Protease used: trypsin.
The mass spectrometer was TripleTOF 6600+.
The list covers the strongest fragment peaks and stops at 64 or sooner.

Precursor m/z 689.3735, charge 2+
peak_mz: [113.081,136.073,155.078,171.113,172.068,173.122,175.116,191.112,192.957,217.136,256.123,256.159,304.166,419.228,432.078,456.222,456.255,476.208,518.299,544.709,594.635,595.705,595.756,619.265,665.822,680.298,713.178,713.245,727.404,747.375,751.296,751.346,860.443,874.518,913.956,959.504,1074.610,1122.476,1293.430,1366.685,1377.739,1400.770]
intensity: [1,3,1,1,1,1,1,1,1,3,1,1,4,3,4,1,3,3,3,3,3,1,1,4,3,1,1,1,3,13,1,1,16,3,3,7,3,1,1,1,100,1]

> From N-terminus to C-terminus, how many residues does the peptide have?
12 residues.

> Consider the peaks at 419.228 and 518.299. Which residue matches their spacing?
The gap equals 99.071 and corresponds to valine (V), which has a residue mass of 99.068.

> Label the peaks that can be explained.
175.116: y1 +R; 304.166: y2 +E; 619.265: y5 +DAE; 747.375: y6 +K; 860.443: y7 +I; 959.504: y8 +V; 419.228: b4; 518.299: b5 +V; 874.518: b8 +IKD; 1377.739: precursor; 136.073: imm Y

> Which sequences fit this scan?
1. AALYVIKDAEER - firm, 99%

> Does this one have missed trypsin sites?
Yes; the enzyme missed 1, after K7.

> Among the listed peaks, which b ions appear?
b4, b5 and b8.

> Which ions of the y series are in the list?
y1, y2, y5, y6, y7 and y8.

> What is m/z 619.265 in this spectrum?
Peak at m/z 619.265, assigned y5: the last 5 residues (DAEER), charge 1+.